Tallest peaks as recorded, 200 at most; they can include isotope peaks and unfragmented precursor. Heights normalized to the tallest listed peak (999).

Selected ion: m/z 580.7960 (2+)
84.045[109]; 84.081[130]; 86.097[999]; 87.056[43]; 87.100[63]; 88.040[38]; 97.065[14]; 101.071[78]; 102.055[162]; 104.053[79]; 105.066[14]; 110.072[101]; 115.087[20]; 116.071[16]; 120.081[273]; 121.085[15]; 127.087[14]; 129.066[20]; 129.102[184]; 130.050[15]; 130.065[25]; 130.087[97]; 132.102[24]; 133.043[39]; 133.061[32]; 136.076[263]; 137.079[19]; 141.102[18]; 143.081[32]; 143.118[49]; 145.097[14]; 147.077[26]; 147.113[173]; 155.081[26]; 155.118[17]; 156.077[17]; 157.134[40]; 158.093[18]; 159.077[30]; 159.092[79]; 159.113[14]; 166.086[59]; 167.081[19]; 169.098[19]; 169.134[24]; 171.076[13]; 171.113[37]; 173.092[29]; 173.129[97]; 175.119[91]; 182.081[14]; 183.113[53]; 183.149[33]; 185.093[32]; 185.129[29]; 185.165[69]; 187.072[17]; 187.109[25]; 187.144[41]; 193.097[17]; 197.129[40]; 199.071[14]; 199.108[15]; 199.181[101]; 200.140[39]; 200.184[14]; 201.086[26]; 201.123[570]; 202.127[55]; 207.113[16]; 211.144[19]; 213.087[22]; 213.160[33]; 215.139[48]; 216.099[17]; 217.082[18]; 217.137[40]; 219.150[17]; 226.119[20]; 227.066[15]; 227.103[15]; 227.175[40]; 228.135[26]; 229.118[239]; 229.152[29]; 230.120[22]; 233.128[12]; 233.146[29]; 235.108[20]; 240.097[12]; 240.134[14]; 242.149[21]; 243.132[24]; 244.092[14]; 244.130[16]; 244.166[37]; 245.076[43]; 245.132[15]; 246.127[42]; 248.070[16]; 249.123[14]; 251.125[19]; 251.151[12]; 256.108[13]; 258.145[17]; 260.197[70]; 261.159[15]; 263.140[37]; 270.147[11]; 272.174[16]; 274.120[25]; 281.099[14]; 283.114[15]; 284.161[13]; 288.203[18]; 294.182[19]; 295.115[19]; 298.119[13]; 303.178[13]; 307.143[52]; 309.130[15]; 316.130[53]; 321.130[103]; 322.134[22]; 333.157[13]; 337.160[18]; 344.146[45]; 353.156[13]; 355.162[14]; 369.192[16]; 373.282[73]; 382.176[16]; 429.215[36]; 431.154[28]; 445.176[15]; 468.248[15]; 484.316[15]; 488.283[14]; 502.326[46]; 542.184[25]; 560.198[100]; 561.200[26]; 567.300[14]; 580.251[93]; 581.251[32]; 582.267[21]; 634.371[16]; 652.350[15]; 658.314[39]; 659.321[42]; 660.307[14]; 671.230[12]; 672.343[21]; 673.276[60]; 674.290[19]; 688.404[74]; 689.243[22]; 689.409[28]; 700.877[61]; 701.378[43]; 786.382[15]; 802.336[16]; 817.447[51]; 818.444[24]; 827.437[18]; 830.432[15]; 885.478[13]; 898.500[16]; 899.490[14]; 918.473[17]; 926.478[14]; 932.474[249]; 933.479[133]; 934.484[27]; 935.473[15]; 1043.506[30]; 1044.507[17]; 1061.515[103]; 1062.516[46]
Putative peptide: VEDEWELIK
Match probability: 0.99
Calculated mass: 1159.5761 Da
Error: +1.2 ppm
Bonds covered: 8 of 8
From protein: Stress-induced-phosphoprotein 1 (GL50803_0027310, A8BX22)
Protein positions: 358-366
Observed mass: 1159.577 Da
Fragment matches:
m/z 84.045: imm. E-H2O
m/z 84.081: imm. K-NH3
m/z 86.097: imm. L/I
m/z 87.100: imm. L/I 13C
m/z 88.040: imm. D
m/z 102.055: imm. E
m/z 129.102: y1-H2O
m/z 130.087: y1-NH3
m/z 147.113: y1
m/z 159.092: imm. W
m/z 199.181: int(LI-CO)
m/z 200.184: int(LI-CO) 13C
m/z 201.123: a2
m/z 202.127: a2 13C
m/z 215.139: int(EL-CO)
m/z 217.082: int(ED-CO)
m/z 227.066: int(ED-H2O)
m/z 227.175: int(LI)
m/z 229.118: b2
m/z 230.120: b2 13C
m/z 243.132: int(EL)
m/z 245.076: int(ED)
m/z 260.197: y2
m/z 298.119: int(EW-H2O)
m/z 316.130: int(EW)
m/z 344.146: b3
m/z 373.282: y3
m/z 429.215: int(WEL)
m/z 431.154: int(DEW)
m/z 484.316: y4-H2O
m/z 502.326: y4
m/z 560.198: int(EDEW)
m/z 561.200: int(EDEW) 13C
m/z 688.404: y5
m/z 689.409: y5 13C
m/z 817.447: y6
m/z 818.444: y6 13C
m/z 932.474: y7
m/z 933.479: y7 13C
m/z 934.484: y7 13C2
m/z 1043.506: y8-H2O
m/z 1044.507: y8-H2O 13C
m/z 1061.515: y8
m/z 1062.516: y8 13C

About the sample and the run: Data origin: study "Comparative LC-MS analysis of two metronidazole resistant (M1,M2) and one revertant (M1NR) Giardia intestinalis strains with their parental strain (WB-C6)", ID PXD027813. Sample species: Giardia lamblia ATCC 50803. The sample: material: trophozoite cells; medium: TYI-S-33; strain: WB-C6; genotype: parental, metronidazole sensitive. enzyme=trypsin. MS2 spectra: HCD, acquired on Q Exactive Plus.